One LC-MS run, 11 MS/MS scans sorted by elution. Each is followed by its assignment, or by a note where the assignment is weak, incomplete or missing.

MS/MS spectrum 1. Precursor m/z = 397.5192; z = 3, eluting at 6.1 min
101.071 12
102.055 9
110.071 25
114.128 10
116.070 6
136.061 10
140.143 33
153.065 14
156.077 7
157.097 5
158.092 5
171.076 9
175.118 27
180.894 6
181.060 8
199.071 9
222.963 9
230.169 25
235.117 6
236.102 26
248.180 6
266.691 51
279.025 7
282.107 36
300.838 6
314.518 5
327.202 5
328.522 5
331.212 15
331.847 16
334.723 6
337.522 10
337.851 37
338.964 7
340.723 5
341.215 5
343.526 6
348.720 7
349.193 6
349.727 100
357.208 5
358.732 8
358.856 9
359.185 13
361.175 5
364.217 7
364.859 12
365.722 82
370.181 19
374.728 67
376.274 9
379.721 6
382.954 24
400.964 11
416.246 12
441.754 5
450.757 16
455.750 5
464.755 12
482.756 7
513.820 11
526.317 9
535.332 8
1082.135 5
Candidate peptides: unidentified

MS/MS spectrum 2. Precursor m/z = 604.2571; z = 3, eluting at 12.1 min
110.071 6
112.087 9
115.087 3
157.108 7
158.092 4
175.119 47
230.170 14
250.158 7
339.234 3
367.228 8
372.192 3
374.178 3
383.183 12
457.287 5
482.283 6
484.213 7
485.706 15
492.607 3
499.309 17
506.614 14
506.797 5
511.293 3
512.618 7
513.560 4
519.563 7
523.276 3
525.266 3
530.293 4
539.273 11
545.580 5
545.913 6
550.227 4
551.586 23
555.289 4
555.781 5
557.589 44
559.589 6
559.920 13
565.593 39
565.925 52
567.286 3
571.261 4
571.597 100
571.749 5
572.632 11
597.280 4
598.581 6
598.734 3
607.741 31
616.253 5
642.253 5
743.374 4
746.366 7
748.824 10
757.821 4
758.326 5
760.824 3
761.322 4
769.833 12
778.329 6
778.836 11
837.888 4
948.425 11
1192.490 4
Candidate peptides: unidentified

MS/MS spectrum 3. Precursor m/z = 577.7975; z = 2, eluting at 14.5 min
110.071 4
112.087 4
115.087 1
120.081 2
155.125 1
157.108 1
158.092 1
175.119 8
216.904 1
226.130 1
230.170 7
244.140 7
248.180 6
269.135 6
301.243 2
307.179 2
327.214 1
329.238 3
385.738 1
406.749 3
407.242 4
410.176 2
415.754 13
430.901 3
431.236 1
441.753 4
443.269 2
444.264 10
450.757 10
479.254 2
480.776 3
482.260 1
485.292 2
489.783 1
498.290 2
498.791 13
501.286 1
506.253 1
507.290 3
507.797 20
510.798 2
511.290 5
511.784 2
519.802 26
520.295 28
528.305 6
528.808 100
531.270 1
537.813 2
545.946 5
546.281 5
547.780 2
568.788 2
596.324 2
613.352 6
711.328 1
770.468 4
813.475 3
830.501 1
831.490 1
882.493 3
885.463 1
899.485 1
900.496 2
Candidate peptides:
  [TMT6plex]-VDGVGRS[Phospho]R | 0.65
Marked peaks: {"112.087": "immonium R-17", "157.108": "y(1)-18", "158.092": "y(1)-17", "175.119": "y(1)", "230.170": "cleaved tag", "244.140": "y(2)-98", "301.243": "a(1)", "307.179": "y(6)-98(2+)", "329.238": "b(1)", "407.242": "b(6)(2+)", "441.753": "b(7)-98(2+)", "444.264": "b(2)", "501.286": "b(3)", "528.808": "precursor-98(2+)", "568.788": "precursor-18(2+)", "613.352": "y(6)-98", "711.328": "y(6)", "813.475": "b(6)", "882.493": "b(7)-98"}

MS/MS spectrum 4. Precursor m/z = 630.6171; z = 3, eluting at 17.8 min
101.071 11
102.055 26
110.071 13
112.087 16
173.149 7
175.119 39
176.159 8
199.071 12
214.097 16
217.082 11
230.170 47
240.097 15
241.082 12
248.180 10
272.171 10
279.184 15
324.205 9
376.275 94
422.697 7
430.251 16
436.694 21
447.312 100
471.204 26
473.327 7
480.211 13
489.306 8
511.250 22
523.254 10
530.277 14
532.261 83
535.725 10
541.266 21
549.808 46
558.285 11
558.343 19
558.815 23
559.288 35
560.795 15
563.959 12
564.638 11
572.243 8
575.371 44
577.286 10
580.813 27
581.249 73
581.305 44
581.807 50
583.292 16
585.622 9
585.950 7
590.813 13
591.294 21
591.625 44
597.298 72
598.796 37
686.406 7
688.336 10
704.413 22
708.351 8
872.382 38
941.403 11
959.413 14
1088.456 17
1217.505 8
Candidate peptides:
  [TMT6plex]-EAEES[Phospho]DSEEQAK[TMT6plex] | 0.98
Mass error: -2.7 ppm
Backbone bonds with an ion: 7 of 11
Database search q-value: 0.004
Protein match: Uncharacterized protein si:ch73-138n13.1 isoform X1 (si:ch73-138n13.1, A0A8M1RDQ1)
Residues the ladder does not order: E1-A2, S5-E8
Marked peaks: {"101.071": "immonium Q", "102.055": "immonium E", "230.170": "cleaved tag", "376.275": "y(1)", "430.251": "b(2)", "447.312": "y(2)", "558.343": "y(3)-17", "559.288": "b(3)", "575.371": "y(3)", "686.406": "y(4)-18", "688.336": "b(4)", "704.413": "y(4)", "872.382": "b(6)-98", "959.413": "b(7)-98", "1088.456": "b(8)-98", "1217.505": "b(9)-98"}

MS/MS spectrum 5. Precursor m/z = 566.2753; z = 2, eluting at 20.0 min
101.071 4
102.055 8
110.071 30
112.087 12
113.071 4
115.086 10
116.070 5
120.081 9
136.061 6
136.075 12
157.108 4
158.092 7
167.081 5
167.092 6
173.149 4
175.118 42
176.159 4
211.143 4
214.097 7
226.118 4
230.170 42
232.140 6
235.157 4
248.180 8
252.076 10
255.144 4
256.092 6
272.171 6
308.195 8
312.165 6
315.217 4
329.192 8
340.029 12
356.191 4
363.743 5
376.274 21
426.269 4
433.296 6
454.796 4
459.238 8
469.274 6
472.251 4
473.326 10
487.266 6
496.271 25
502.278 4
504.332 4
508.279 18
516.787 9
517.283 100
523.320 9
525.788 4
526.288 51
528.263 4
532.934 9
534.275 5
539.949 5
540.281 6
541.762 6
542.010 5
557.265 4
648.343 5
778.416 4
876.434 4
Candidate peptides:
  [TMT6plex]-S[Phospho]SGYVPGR | 0.15
  [TMT6plex]-SS[Phospho]GYVPGR | 0.15
Marked peaks under the best match: {"112.087": "immonium R-17", "136.075": "immonium Y", "157.108": "y(1)-18", "158.092": "y(1)-17", "175.118": "y(1)", "230.170": "cleaved tag", "232.140": "y(2)", "312.165": "y(3)-17", "329.192": "y(3)", "517.283": "precursor-98(2+)", "557.265": "precursor-18(2+)", "648.343": "y(6)"}

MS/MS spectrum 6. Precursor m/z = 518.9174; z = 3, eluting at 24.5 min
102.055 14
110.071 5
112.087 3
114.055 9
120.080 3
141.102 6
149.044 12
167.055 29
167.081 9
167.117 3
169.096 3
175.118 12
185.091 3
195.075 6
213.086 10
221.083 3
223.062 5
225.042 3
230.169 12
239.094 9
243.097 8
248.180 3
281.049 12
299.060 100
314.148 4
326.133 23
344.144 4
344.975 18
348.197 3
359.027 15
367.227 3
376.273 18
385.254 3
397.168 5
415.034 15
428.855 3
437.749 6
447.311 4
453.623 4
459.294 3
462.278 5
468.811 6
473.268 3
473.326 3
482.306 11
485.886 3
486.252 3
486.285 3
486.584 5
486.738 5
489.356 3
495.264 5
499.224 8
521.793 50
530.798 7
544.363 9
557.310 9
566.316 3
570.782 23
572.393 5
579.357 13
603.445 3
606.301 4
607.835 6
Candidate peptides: unidentified

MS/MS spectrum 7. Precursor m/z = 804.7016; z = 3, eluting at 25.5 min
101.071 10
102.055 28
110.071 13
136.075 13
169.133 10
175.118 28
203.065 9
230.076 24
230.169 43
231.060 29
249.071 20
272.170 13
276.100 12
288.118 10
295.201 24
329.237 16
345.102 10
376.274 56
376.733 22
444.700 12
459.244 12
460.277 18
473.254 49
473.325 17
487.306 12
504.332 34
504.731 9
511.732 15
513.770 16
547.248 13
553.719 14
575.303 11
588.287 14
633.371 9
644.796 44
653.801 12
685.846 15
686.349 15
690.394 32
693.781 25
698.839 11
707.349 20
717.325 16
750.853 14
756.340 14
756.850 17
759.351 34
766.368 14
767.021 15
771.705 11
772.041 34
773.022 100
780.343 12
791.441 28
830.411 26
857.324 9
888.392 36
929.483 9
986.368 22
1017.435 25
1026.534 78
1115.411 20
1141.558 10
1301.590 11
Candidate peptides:
  [TMT6plex]-RAS[Phospho]NSNTAC[Carbamidomethyl]DPVIEEHFR | 0.55
  [TMT6plex]-RASNS[Phospho]NTAC[Carbamidomethyl]DPVIEEHFR | 0.35
  [TMT6plex]-RASNSNT[Phospho]AC[Carbamidomethyl]DPVIEEHFR | 0.05
Protein match: Transcription cofactor vestigial-like protein 4b isoform X1 (vgll4b, A0AC58GQ04)
Marked peaks under the best match: {"102.055": "immonium E", "110.071": "immonium H", "175.118": "y(1)", "230.169": "cleaved tag", "459.244": "y(3)", "511.732": "b(7)-18(2+)", "513.770": "y(8)(2+)", "547.248": "b(8)-18(2+)", "588.287": "y(4)", "644.796": "b(10)-98(2+)", "693.781": "b(10)(2+)", "717.325": "y(5)", "772.041": "precursor-98(3+)", "830.411": "y(6)", "929.483": "y(7)", "1026.534": "y(8)", "1141.558": "y(9)", "1301.590": "y(10)"}

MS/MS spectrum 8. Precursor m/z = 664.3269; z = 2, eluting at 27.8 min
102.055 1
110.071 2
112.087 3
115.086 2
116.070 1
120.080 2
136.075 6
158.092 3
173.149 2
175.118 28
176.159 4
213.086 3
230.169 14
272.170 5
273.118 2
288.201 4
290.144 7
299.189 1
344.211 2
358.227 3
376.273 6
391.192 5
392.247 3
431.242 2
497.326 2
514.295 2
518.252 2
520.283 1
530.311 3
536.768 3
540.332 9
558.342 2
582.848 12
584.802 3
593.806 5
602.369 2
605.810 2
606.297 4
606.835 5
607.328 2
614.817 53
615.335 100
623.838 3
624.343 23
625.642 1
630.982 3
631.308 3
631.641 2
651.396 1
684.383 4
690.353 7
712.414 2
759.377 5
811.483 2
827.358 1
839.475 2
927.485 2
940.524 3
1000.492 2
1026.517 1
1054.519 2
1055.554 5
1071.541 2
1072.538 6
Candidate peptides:
  [TMT6plex]-NSVLS[Phospho]VEDR | 0.95
Mass error: +0.7 ppm
Backbone bonds with an ion: 6 of 8
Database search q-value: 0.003
Protein match: Nectin cell adhesion molecule 4b (nectin4b, A0A0R4ICR1)
Residues the ladder does not order: L4-S5, V6-E7
Marked peaks: {"102.055": "immonium E", "112.087": "immonium R-17", "158.092": "y(1)-17", "175.118": "y(1)", "230.169": "cleaved tag", "273.118": "y(2)-17", "290.144": "y(2)", "344.211": "b(1)", "431.242": "b(2)", "518.252": "y(4)", "530.311": "b(3)", "615.335": "precursor-98(2+)", "712.414": "b(5)-98", "811.483": "b(6)-98", "940.524": "b(7)-98", "1055.554": "b(8)-98"}

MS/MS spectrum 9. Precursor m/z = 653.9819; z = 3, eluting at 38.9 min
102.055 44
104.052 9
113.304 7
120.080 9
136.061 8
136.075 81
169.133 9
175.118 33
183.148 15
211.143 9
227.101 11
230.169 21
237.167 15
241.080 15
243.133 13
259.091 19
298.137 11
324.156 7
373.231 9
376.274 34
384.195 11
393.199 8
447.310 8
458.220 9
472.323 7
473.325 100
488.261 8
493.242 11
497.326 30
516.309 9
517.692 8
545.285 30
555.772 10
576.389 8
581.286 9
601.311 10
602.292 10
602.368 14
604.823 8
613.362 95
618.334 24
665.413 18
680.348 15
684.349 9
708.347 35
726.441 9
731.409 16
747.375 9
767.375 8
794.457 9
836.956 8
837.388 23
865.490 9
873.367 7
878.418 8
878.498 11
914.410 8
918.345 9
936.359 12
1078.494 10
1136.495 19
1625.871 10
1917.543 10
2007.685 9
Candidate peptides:
  [TMT6plex]-SNGGYEES[Phospho]TLPLIDR | 0.75
  [TMT6plex]-SNGGYEEST[Phospho]LPLIDR | 0.15
Protein match: Catenin delta-1 isoform X1 (ctnnd1, A0A8M9Q686)
Marked peaks under the best match: {"102.055": "immonium E", "136.075": "immonium Y", "175.118": "y(1)", "230.169": "cleaved tag", "488.261": "b(3)", "516.309": "y(4)", "545.285": "b(4)", "613.362": "y(5)", "680.348": "a(5)", "708.347": "b(5)", "726.441": "y(6)", "837.388": "b(6)", "1136.495": "b(9)-98"}

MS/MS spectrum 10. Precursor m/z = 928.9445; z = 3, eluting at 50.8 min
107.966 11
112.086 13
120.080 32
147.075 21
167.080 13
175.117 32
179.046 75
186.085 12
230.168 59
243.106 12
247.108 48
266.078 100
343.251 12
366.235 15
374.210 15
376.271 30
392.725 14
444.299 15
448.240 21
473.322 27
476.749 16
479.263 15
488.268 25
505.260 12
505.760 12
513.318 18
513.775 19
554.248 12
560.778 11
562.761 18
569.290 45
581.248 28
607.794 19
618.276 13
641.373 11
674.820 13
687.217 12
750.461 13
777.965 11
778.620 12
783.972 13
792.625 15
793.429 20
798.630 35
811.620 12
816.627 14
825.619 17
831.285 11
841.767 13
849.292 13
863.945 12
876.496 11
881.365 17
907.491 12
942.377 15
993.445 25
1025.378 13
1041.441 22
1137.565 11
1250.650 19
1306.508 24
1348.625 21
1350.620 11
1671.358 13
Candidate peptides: unassigned

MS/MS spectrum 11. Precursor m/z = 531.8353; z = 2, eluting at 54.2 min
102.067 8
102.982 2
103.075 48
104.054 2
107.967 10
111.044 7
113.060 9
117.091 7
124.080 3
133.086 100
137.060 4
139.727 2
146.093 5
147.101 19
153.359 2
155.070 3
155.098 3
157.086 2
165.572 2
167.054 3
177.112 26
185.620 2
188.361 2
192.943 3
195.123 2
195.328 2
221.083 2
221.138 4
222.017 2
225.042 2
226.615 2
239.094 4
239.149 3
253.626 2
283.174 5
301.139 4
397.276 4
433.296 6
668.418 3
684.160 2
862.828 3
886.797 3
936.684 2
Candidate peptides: not identified

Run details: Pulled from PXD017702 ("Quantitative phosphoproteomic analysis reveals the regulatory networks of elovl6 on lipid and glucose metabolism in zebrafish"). The sample under study is from Danio rerio. The study asks how loss of the fatty acid elongase elovl6 rewires lipid and glucose metabolism in zebrafish liver. Livers of wild-type and elovl6 knockout fish (three fish pooled per sample, three samples per genotype) were analysed by transcriptomics, TMT proteomics and TMT phosphoproteomics. These runs are high-pH fractions of one TMT-labelled, phosphopeptide-enriched pool holding both genotypes. Experimental condition: material: liver; extract: IMAC phosphopeptide enrichment; tmt mix: wild type and elovl6 knockout livers. Proteins were cut into peptides with trypsin. Instrument: Q Exactive Plus, HCD.